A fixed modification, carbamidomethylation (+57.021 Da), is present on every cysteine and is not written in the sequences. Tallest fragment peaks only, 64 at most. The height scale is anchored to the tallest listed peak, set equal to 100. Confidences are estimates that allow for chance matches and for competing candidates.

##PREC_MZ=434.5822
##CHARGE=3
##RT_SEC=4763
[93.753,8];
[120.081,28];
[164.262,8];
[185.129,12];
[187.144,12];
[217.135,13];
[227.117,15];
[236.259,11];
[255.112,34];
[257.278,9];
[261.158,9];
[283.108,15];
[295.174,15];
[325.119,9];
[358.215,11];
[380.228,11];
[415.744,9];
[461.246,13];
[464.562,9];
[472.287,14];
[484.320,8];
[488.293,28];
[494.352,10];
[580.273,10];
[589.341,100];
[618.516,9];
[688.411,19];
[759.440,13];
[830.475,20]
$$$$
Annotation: 488.293 [y4], 589.341 [y5], 295.174 [y5^2], 688.411 [y6], 759.440 [y7], 380.228 [y7^2], 830.475 [y8], 415.744 [y8^2], 472.287 [y9^2], 185.129 [LA internal], 261.158 [FL internal], 358.215 [PFL internal], 120.081 [imm F]
Peptide call: NPFLAAVTANRK (confidence 99%)
Chemical formula: C58H96N18O16
Monoisotopic mass: 1300.7252 Da
Error: -0.3 ppm
Matched intensity: 60%
Cleavages seen: 6 of 11
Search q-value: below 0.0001
Precursor neutral mass: 1300.725 Da

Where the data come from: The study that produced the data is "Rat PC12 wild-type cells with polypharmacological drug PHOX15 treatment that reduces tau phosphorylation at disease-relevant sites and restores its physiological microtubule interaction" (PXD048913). The analysed material came from Rattus norvegicus. The protein sample was treated with trypsin for digestion. Instrument for these spectra: Q Exactive.